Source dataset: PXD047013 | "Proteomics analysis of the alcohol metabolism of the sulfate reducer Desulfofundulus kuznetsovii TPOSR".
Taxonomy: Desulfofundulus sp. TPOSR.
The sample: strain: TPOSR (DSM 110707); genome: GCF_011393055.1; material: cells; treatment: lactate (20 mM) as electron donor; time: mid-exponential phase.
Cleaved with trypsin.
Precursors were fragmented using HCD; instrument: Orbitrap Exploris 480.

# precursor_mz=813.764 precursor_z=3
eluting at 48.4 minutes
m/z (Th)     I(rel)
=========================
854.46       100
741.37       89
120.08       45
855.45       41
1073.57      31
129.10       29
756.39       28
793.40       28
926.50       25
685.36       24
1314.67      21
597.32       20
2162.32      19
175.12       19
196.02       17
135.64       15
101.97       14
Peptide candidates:
* KAVADAEALGFLGDNILGSGFAFR, 90%
Share of listed intensity explained: 67% | Bonds covered: 8 of 23 | Source protein: NADH-quinone oxidoreductase subunit F (SAMN02745219_02957, A0A1M6KRM0) | Residues: 278-301 | Neutral mass: 2438.270 Da | Order not fixed by the main ion series: K1-E7, L9-G10, L12-I16, G18-S19, G20-F23
Ions assigned: y1 = 175.12, y5 = 597.32, y7 = 741.37, y8 = 854.46, b7 = 685.36, b8 = 756.39, b10 = 926.50, b11 = 1073.57, imm(F) = 120.08